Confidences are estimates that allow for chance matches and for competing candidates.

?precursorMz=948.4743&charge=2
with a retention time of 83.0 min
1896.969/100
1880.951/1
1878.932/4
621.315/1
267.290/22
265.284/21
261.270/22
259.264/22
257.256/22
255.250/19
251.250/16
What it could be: {"(tmtpro)-INQESDC(cam)MYK(tmtpro)": "uncertain"}
Ion assignments: no assignments

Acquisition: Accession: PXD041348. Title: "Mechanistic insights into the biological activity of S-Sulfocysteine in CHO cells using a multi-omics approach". The biological source of the sample is Cricetulus griseus. Conditions of this sample: run type: fraction series; strain: CHO-K1 GS; material: cells; extract: tryptic peptides, high pH reversed-phase fraction; fraction: fraction 2. Cleaved with trypsin. Source instrument: timsTOF Pro.